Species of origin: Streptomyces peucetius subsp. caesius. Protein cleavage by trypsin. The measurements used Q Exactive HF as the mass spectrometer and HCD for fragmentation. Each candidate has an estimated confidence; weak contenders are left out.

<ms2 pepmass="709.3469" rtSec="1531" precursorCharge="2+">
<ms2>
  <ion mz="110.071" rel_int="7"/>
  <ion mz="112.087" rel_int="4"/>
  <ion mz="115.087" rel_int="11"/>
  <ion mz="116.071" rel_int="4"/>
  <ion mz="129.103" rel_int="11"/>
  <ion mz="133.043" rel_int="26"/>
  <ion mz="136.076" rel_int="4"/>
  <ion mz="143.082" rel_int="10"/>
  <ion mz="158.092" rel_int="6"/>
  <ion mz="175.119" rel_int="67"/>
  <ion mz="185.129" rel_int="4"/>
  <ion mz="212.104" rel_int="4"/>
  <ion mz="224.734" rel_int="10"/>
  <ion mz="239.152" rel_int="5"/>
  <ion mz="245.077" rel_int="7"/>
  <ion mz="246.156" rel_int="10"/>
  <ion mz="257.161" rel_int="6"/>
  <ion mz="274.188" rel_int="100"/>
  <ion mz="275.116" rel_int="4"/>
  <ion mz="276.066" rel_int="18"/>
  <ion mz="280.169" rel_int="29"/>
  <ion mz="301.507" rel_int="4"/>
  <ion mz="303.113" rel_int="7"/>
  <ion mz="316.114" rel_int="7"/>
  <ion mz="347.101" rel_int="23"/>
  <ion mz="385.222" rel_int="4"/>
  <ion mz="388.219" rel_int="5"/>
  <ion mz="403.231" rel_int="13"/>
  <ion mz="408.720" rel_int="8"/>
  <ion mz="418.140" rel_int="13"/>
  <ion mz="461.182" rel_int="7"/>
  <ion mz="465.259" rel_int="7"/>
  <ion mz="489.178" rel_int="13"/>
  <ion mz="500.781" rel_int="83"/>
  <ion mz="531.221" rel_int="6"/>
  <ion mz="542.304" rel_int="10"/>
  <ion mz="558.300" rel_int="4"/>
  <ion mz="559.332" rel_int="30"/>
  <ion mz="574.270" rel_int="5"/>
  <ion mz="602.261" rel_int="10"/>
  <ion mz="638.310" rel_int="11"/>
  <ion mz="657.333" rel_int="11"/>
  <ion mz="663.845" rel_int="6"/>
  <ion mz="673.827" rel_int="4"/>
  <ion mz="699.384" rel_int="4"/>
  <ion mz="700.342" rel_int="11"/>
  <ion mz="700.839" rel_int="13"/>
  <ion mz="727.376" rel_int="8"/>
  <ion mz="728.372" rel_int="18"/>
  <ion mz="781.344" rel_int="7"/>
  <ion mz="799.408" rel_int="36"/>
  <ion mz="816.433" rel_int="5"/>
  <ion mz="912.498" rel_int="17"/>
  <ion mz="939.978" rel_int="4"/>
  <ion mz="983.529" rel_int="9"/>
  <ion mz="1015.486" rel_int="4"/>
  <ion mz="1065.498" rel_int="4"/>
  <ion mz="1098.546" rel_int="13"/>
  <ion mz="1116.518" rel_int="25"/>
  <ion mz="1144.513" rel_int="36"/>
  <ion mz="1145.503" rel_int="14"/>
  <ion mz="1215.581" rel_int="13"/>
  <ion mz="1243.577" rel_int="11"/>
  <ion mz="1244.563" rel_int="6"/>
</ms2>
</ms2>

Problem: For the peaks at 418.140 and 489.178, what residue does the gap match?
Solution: Observed 71.038, residue mass 71.037, matched to alanine (A).

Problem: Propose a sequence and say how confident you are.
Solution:
1. AAC(+57.02)DALAADREVR (99%)

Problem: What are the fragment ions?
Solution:
175.119,y1
274.188,y2
403.231,y3
559.332,y4
816.433,y7
408.720,y7 2+
465.259,y8 2+
500.781,y9 2+
558.300,y10 2+
638.310,y11 2+
673.827,y12 2+
143.082,b2
303.113,b3
418.140,b4
489.178,b5
602.261,b6
1144.513,b11
1243.577,b12
158.092,y1-NH3
257.161,y2-NH3
385.222,y3-H2O
542.304,y4-NH3
657.333,y5-NH3
728.372,y6-NH3
799.408,y7-NH3
912.498,y8-NH3
983.529,y9-NH3
1098.546,y10-NH3
115.087,a2
275.116,a3
461.182,a5
574.270,a6
1116.518,a11
1215.581,a12
700.342,precursor-H2O 2+
700.839,precursor-NH3 2+
185.129,internal AL
276.066,internal C(+57.02)D
347.101,internal AC(+57.02)D
112.087,Imm-R-NH3
133.043,Imm-C(cam)

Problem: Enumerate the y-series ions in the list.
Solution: y1, y2, y3, y4, y7, y8, y9, y10, y11 and y12.

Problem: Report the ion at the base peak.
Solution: The ion at m/z 274.188 is y2, corresponding to the last 2 residues (VR), charge 1+.

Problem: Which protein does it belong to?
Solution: Enoyl-CoA hydratase-related protein (OGH68_23095, A0ABY6IAN0), residues 46 to 58.